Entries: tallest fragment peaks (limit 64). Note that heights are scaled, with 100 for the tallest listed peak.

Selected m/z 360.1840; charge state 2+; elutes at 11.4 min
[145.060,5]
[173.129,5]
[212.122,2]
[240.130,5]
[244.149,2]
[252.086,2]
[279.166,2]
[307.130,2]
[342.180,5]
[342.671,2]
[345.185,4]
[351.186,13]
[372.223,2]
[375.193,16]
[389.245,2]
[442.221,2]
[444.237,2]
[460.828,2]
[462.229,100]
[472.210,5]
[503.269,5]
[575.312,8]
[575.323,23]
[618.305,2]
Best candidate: GSLSAER
Estimated probability: 95%
Modified residues: none; Calculated monoisotopic mass: 718.3610 Da; Error: -10.4 ppm; Share of listed intensity explained: 61%; Backbone bonds with an ion: 3 of 6; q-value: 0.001; Residues whose order the peaks leave open: G1-S2, A5-R7
Identified fragments: b2 (145.060); b3-H2O (240.130); y3 (375.193); y4 (462.229); y5 (575.312)

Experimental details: The proteins had been digested by trypsin.